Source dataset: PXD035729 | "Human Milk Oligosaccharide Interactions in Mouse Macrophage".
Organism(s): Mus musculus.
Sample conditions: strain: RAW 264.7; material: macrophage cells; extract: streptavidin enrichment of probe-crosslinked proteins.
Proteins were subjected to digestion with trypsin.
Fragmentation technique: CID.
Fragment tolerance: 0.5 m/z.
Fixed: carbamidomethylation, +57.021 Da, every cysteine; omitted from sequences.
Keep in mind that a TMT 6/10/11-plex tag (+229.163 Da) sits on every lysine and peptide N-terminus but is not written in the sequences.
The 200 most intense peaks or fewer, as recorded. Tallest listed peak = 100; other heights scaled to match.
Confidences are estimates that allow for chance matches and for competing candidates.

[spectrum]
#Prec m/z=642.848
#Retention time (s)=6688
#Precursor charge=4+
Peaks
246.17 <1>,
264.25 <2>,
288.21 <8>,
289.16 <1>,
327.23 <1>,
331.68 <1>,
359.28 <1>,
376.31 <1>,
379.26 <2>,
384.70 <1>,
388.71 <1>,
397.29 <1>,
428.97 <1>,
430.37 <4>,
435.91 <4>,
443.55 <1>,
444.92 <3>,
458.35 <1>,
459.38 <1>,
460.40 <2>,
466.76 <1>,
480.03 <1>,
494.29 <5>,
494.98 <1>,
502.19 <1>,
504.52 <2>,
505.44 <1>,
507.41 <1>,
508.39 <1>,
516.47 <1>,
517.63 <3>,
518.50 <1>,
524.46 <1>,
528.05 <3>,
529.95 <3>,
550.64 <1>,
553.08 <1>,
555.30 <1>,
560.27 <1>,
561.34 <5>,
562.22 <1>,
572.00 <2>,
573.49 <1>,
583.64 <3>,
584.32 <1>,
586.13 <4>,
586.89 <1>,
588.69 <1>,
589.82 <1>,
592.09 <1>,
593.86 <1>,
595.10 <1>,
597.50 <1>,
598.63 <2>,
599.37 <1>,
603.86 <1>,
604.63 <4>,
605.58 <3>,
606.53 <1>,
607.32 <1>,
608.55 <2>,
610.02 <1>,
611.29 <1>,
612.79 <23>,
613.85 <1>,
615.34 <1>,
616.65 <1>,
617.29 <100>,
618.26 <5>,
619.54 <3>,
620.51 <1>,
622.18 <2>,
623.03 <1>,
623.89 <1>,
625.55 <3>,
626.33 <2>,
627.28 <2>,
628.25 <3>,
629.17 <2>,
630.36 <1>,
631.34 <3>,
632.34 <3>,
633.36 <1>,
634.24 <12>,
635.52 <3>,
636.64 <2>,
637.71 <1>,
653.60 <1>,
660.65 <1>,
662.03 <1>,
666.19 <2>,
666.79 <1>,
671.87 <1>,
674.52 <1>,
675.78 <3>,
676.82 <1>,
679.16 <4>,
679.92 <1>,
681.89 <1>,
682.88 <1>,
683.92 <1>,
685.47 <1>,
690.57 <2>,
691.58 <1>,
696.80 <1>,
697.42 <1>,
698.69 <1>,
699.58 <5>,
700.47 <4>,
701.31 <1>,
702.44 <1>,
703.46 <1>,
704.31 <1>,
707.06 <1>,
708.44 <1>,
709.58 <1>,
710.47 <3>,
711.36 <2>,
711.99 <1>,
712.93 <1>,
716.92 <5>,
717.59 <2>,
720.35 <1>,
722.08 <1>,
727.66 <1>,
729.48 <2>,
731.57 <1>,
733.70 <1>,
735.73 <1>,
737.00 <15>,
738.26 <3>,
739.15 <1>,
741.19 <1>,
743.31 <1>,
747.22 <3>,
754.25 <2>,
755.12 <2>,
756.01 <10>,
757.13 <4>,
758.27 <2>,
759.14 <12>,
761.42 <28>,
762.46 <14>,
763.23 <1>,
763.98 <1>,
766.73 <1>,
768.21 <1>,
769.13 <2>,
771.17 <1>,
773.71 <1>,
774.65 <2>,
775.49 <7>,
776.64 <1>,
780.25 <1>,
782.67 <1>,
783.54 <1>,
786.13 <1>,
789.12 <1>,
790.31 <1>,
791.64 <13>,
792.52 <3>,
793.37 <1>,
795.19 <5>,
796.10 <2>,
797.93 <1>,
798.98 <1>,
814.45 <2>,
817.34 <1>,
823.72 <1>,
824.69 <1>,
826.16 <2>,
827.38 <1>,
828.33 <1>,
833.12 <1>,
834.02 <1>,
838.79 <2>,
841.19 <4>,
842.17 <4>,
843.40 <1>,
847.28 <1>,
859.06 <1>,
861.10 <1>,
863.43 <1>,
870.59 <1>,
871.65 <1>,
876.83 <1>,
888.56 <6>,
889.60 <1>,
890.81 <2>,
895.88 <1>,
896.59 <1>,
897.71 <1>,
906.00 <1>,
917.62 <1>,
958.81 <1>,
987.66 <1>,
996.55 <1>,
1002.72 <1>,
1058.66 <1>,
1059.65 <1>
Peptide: DITDTLVAINIHDGAHHLDLR
Posterior probability: 99%
Modified residues: only the fixed ones; Chemical formula: C109[13C]4H183N32[15N]O35; Calculated mass: 2567.3659 Da; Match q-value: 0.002; From protein: Lysosomal Pro-X carboxypeptidase (Prcp, Q7TMR0); Protein positions: 438-458; Measured neutral mass: 2567.363 Da; Order not fixed by the main ion series: D1-T5, N10-D19, L20-R21
Peak annotations: 761.42 [b(19) 3+]; 791.64 [y(14) 2+]; 756.01 [y(13) 2+]; 288.21 [y(2)]; 775.49 [b(5)]; 888.56 [b(6)]; 699.58 [y(12) 2+]; 841.19 [y(15) 2+]; 430.37 [a(2)]; 889.60 [b(6) isotope]; 776.64 [b(5) isotope]